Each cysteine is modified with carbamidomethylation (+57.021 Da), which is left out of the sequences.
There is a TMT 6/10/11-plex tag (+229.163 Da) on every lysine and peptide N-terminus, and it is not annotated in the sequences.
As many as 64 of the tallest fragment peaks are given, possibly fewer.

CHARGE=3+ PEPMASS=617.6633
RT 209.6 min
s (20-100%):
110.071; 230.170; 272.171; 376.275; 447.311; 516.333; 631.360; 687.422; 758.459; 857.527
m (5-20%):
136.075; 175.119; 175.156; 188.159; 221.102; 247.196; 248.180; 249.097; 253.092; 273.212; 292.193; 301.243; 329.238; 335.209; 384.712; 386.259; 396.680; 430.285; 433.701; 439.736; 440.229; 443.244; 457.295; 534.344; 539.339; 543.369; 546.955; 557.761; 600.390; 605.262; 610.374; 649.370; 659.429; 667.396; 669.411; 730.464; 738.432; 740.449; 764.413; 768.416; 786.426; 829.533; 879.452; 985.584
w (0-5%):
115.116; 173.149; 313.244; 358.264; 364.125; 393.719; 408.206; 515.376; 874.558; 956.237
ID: VTLGSAVQHDS(+79.97)AK
Estimated probability: 99%
Formula: C71[13C]8H134N19[15N]2O27P
Monoisotopic mass: 1849.9705 Da
Precursor error: -1.3 ppm
Matched intensity: 69%
Bonds covered: 10 of 12
Protein: Uncharacterized protein (CHLRE_06g275250v5, A0A2K3DNL9)
Observed mass: 1849.968 Da
Annotation: 110.071 -> imm(H), 230.170 -> tag ion, 253.092 -> internal HD, 301.243 -> a1, 329.238 -> b1, 358.264 -> y1-H2O, 376.275 -> y1, 384.712 -> y5-H3PO4 2+, 430.285 -> b2, 433.701 -> y5 2+, 447.311 -> y2, 515.376 -> a3, 516.333 -> y3-H3PO4, 543.369 -> b3, 600.390 -> b4, 631.360 -> y4-H3PO4, 659.429 -> a5, 669.411 -> b5-H2O, 687.422 -> b5, 730.464 -> a6, 740.449 -> b6-H2O, 758.459 -> b6, 768.416 -> y5-H3PO4, 829.533 -> a7, 857.527 -> b7, 985.584 -> b8

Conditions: The sample was obtained from Chlamydomonas reinhardtii. Flagella proteins separated by SDS-PAGE, in-gel trypsin digestion, TMT 6-plex labelling, high-pH reversed-phase fractionation (8 fractions) or Fe-NTA phosphopeptide enrichment; nanoLC C18 on Q Exactive Plus or Orbitrap Fusion. The sample: method: TMT 6-plex, Q Exactive Plus. Digestion protease: trypsin. Frag. method: HCD.